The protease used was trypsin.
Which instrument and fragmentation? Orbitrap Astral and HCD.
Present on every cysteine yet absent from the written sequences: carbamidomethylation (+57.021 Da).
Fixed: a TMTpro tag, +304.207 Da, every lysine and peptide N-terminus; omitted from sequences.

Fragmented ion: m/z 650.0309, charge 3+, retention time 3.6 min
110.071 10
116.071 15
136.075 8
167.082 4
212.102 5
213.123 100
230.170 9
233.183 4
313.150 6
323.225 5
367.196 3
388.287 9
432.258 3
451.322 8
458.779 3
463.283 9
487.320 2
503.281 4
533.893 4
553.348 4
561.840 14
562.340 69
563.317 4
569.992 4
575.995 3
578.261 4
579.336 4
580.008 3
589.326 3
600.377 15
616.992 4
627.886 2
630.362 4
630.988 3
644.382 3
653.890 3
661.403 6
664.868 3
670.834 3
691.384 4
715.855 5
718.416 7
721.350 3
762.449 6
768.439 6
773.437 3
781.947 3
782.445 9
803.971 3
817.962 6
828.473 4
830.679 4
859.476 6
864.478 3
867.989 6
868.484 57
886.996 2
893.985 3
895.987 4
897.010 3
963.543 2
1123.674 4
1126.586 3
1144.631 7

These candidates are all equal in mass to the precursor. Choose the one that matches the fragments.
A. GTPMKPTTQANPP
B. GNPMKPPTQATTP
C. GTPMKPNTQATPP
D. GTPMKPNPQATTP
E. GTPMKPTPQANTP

C, sequence GTPMKPNTQATPP. A count of matched b and y ions gives 8 for A, 1 for B, 10 for C, 5 for D and 6 for E.

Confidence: very high
Marked peaks:
116.071  y1
213.123  y2
463.283  b2
691.384  b4
1123.674  b5
562.340  b5²⁺
718.416  b8²⁺
782.445  b9²⁺
817.962  b10²⁺
868.484  b11²⁺
367.196  y4-H2O
773.437  b9-H2O²⁺
859.476  b11-H2O²⁺
212.102  int(PN)
313.150  int(PNT)
661.403  int(PMK)
762.449  int(TPMK)